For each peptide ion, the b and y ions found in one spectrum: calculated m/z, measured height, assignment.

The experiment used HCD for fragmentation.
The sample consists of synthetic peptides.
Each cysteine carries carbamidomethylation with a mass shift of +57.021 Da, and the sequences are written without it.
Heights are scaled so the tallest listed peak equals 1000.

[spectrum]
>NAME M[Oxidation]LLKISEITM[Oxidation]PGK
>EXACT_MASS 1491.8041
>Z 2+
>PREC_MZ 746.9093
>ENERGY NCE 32
147.113|247 (y1)
204.134|109 (y2)
261.127|358 (b2)
301.187|1000 (y3)
374.211|446 (b3)
448.222|120 (y4)
560.308|95 (y10 2+)
615.390|129 (b5)
662.354|116 (y6)
878.429|303 (y8)
991.513|219 (y9)
1119.608|233 (y10)
1192.632|108 (b10)

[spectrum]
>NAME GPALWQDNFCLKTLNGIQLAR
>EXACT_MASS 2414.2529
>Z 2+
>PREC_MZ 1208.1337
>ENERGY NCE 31
155.081|107 (b2)
175.119|323 (y1)
226.119|699 (b3)
246.156|162 (y2)
339.203|411 (b4)
359.240|110 (y3)
487.299|296 (y4)
525.282|441 (b5)
600.383|43 (y5)
653.341|190 (b6)
657.404|1000 (y6)
768.367|223 (b7)
771.447|335 (y7)
824.454|66 (y14 2+)
881.967|64 (y15 2+)
884.531|297 (y8)
945.996|181 (y16 2+)
985.579|747 (y9)
1029.479|91 (b9)
1039.036|393 (y17 2+)
1095.578|223 (y18 2+)
1113.674|328 (y10)
1189.510|53 (b10)
1226.758|249 (y11)
1302.594|87 (b11)
1386.789|358 (y12)
1430.688|90 (b12)
1531.736|69 (b13)
1533.857|173 (y13)
1644.820|111 (b14)
1647.900|211 (y14)
1890.985|111 (y16)

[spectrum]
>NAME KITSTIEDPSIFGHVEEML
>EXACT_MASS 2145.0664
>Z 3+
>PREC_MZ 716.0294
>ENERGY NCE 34
132.102|1000 (y1)
242.186|124 (b2)
263.142|272 (y2)
266.160|15 (b5 2+)
343.234|111 (b3)
430.266|23 (b4)
444.737|18 (b8 2+)
531.314|109 (b5)
536.780|20 (b10 2+)
593.322|17 (b11 2+)
644.398|150 (b6)
763.896|184 (b14 2+)
773.440|89 (b7)
813.430|88 (b15 2+)
814.376|60 (y7)
877.952|194 (b16 2+)
888.467|375 (b8)
942.473|286 (b17 2+)
961.445|71 (y8)
1007.993|40 (b18 2+)
1072.552|76 (b10)
1074.529|38 (y9)
1185.636|52 (b11)
1389.726|25 (b13)

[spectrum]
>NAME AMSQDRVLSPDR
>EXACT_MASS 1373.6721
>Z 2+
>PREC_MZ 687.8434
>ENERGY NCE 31
175.119|1000 (y1)
203.085|59 (b2)
387.199|124 (y3)
421.746|579 (y7 2+)
474.231|136 (y4)
586.805|55 (y10 2+)
587.315|150 (y5)
652.325|40 (y11 2+)
686.383|98 (y6)
689.304|66 (b6)
901.456|96 (b8)
988.488|172 (b9)
1200.568|657 (b11)

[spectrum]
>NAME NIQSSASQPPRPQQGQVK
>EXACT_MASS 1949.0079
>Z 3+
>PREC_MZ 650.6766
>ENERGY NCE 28
147.113|58 (y1)
228.134|303 (b2)
246.181|20 (y2)
356.193|119 (b3)
443.225|31 (b4)
567.823|322 (y10 2+)
631.852|68 (y11 2+)
675.368|243 (y12 2+)
710.886|228 (y13 2+)
754.402|359 (y14 2+)
788.895|50 (b15 2+)
797.918|967 (y15 2+)
861.948|1000 (y16 2+)
1134.638|57 (y10)

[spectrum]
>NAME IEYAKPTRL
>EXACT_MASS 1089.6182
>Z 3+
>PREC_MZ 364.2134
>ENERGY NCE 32
132.102|6 (y1)
243.134|58 (b2)
243.655|43 (y4 2+)
288.203|15 (y2)
307.703|45 (y5 2+)
343.221|13 (y6 2+)
389.251|57 (y3)
406.197|7 (b3)
424.753|43 (y7 2+)
480.269|47 (b8 2+)
486.303|1000 (y4)
489.274|28 (y8 2+)
614.398|181 (y5)
685.436|267 (y6)
848.499|12 (y7)